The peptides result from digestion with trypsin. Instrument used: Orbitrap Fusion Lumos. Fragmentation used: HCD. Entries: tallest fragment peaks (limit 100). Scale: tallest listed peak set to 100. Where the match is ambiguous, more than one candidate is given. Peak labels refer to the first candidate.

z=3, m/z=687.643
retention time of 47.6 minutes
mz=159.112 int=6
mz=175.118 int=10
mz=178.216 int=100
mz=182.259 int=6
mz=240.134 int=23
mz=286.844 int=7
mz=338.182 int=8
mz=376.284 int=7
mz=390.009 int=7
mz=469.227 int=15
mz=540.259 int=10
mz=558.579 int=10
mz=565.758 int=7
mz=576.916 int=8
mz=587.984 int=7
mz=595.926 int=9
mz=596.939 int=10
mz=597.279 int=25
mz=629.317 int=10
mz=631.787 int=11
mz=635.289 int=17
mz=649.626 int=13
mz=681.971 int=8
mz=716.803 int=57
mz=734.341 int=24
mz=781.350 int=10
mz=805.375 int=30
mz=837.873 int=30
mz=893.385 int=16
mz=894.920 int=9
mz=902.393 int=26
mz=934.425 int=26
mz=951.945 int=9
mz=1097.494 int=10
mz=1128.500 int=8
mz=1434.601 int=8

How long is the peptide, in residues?
It has 16 residues.

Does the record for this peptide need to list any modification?
Yes, the peptide bears a diglycine remnant of ubiquitin on K5.

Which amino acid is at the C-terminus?
The residue is arginine (R).

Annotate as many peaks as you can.
175.118 (y1), 240.134 (b3-H2O), 338.182 (y2), 469.227 (y3), 597.279 (y4), 629.317 (b5), 681.971 (precursor-NH3 3+), 716.803 (y11 2+), 734.341 (y5), 805.375 (y6), 837.873 (y12 2+), 893.385 (y13-H2O 2+), 902.393 (y13 2+), 934.425 (y7), 1097.494 (y8)

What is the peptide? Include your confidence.
ASVEK(+114.04)GDYYEAHQMYR, probability 99%

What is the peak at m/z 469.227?
The signal at m/z 469.227 is annotated y3: the last 3 residues (MYR), charge 1+.